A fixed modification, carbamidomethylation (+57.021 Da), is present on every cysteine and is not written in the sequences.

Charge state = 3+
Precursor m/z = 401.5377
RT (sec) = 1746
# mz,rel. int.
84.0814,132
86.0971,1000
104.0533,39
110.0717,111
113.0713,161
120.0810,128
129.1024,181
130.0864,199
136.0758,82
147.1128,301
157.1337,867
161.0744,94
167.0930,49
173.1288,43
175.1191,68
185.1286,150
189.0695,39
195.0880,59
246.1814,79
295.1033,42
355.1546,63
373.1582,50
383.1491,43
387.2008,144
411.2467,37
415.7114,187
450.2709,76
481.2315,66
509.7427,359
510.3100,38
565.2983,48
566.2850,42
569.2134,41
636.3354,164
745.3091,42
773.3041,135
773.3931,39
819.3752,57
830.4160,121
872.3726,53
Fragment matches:
imm(K-NH3)	84.0814
imm(L/I)	86.0971
imm(M)	104.0533
imm(H)	110.0717
imm(F)	120.0810
y1-H2O	129.1024
y1-NH3	130.0864
y1	147.1128
a2	157.1337
internal-GM-CO	161.0744
internal-GH-CO	167.0930
b2	185.1286
internal-GM	189.0695
internal-GH	195.0880
y2	246.1814
internal-GMGH	383.1491
y7++	387.2008
y8++	415.7114
y4	450.2709
y9++	481.2315
y10++	509.7427
y5	565.2983
y11++	566.2850
y6	636.3354
y7	773.3931
y8	830.4160
Putative peptide: ALGMGHADGFVK - high
Elemental formula: C53H83N15O15S | Calculated mass: 1201.5914 Da | Intensity explained: 84% | Cleavages seen: 10 of 11 | Taxon: Cupriavidus necator | Residues the ladder does not order: G9-F10

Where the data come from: The sample is from Cupriavidus necator H16. Experimental condition: strain: H16 (DSM 428); genome: GCA_000009285.2; material: whole cells; setting: chemostat steady state; medium: minimal medium, ammonium limitation (fructose carbon source); dilution rate: 0.20 per hour. The sample was digested using trypsin. The peptide ions were fragmented by HCD; the mass spectrometer was Q Exactive HF.